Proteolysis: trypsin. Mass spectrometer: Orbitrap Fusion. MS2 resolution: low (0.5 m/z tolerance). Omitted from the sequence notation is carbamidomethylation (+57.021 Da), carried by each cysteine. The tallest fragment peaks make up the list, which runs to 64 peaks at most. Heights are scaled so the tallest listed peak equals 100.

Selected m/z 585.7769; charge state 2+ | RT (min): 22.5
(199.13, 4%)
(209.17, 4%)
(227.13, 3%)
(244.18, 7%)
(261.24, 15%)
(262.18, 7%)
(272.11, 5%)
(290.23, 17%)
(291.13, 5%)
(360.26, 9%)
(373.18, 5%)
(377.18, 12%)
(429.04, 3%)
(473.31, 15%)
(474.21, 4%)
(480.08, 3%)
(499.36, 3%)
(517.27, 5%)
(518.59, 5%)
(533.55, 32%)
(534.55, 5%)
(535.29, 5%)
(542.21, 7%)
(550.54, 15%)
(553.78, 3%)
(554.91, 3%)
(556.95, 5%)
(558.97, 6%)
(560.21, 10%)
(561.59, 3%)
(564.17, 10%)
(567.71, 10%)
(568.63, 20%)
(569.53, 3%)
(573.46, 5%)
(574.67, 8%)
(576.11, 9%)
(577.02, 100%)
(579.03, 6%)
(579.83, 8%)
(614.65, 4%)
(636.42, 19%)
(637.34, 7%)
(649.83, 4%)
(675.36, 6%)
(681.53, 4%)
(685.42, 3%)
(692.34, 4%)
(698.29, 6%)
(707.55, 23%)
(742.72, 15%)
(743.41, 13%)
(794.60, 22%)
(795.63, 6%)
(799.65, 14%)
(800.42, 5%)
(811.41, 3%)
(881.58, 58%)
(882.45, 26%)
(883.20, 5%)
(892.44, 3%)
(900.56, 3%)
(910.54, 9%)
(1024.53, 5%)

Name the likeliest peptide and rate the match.
CESSAYLVNK
Posterior probability: 0.99
Other candidates: none close

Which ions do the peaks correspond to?
ion	m/z
y2	261.24
y3	360.26
y4	473.31
y5	636.42
y6	707.55
y7	794.60
y8	881.58
b2	290.23
b3	377.18
b5	535.29
b6	698.29
b7	811.41
b8	910.54
b9	1024.53
y2-NH3	244.18
b2-H2O	272.11
b5-H2O	517.27
b8-H2O	892.44
prec-H2O(2+)	577.02
y4 13C	474.21
y5 13C	637.34
y7 13C	795.63
y8 13C	882.45

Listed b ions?
b2, b3, b5, b6, b7, b8 and b9.

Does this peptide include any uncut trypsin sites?
No.

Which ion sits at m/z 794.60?
m/z 794.60: y7, the last 7 residues (SAYLVNK), charge 1+.

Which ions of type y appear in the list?
y2, y3, y4, y5, y6, y7 and y8.